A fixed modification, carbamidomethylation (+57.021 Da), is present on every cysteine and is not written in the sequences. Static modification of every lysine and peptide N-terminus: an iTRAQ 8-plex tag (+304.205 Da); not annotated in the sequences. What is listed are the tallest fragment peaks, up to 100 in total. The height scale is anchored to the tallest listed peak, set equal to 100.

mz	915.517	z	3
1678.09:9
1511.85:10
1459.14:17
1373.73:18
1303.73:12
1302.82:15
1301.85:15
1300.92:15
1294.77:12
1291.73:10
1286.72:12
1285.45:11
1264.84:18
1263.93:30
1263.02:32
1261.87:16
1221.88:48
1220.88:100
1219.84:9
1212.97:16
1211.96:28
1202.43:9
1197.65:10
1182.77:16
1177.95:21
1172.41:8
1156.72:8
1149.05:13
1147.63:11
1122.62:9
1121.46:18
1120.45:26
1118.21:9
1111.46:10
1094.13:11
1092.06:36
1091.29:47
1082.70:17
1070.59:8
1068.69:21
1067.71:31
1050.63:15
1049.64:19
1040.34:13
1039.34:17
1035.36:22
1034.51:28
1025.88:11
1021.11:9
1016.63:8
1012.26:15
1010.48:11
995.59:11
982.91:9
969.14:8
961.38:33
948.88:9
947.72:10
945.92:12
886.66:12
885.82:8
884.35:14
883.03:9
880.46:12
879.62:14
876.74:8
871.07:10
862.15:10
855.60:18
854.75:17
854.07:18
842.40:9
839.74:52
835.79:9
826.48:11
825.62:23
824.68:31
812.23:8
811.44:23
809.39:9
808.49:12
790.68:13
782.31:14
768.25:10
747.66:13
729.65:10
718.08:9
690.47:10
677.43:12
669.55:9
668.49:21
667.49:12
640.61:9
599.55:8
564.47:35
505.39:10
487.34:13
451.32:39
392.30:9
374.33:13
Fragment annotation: [(451.32, "y1 +K"), (564.47, "y2 +L"), (677.43, "y3 +I"), (824.68, "y4 +F"), (1067.71, "y6 +EN"), (1182.77, "y7 +D"), (1039.34, "y12++"), (392.30, "b1 +S"), (505.39, "b2 +I"), (668.49, "b3 +Y"), (1286.72, "b6 +GEK"), (782.31, "b8++ +FE"), (839.74, "b9++ +D"), (961.38, "b11++ +EN"), (1034.51, "b12++ +F"), (1091.29, "b13++ +I"), (1147.63, "b14++ +L"), (1294.77, "y8-NH3"), (487.34, "b2-H2O"), (669.55, "b3 13C"), (1068.69, "y6 13C")]
Possible identities:
1. SIYGEKFEDENFILK	99%
Formula: C106[13C]21H198N27[15N]3O36 | Explained intensity: 29% | Cleavages seen: 10 of 14 | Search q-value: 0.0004 | Precursor neutral mass: 2743.529 Da

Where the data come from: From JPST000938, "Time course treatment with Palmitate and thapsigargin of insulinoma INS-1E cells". The sample originates from Rattus rattus. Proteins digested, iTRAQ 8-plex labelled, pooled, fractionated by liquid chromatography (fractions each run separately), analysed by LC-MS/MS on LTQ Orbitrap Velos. The sample: material: INS-1E insulinoma cells; strain: INS-1E. enzyme=trypsin. The spectra come from LTQ Orbitrap Velos, and fragmentation was by CID. MS2 resolution: low (0.5 m/z tolerance).